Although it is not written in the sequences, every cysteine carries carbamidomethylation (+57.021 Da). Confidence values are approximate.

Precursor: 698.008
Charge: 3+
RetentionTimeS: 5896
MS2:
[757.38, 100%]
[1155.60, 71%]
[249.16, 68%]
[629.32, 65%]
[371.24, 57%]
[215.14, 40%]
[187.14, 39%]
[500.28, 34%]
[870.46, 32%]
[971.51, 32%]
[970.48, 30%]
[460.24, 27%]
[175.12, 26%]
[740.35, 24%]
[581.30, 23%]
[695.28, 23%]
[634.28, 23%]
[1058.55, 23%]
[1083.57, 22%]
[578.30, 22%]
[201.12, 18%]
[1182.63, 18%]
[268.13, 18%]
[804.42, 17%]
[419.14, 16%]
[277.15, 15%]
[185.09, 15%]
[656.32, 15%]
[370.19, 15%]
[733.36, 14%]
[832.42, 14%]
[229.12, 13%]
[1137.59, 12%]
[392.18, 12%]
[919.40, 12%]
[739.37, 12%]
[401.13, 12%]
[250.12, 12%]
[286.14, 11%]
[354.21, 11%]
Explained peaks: y1+ +R = 175.12, y3+ +PV = 371.24, y4+ +E = 500.28, y5+ +E = 629.32, y6+ +Q = 757.38, y7+ +L = 870.46, y8+ +T = 971.51, y9+ +S = 1058.55, y10+ +P = 1155.60, y10++ = 578.30, b2+ +YI = 277.15, b3+ +D = 392.18, b6+ +STD = 695.28, y3-NH3+ = 354.21, y6-H2O+ = 739.37, y6-NH3+ = 740.35, y6-H2O++ = 370.19, y10-H2O+ = 1137.59, b8-H2O+ = 919.40, a2+ = 249.16, PS internal = 185.09, TL-CO internal = 187.14, ID-CO internal = 201.12, TL internal = 215.14, ID internal = 229.12, PST-H2O internal = 268.13, PST internal = 286.14, DSTD internal = 419.14, PSTLQE internal = 656.32
Suggested sequence: YIDSTDLEPSTLQEEPVR (confidence 99%)
Share of listed intensity explained: 80% | Bonds covered: 12 of 17 | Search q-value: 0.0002 | Protein match: CTP synthase 1 (Ctps1, P70698) | Precursor neutral mass: 2091.002 Da | Order not shown by the fragments: Y1-I2, S4-D6, L7-E8, P16-V17

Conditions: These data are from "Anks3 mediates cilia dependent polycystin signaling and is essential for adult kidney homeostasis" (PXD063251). The sample was obtained from Mus musculus. Experimental condition: strain: Pkd1 flox/flox; Pax8rtTA; TetOCre; material: primary kidney cell culture; extract: anti-Anks3 immunoprecipitate, 75 kDa gel band. Enzyme: trypsin. Analysis was carried out on Q Exactive Plus.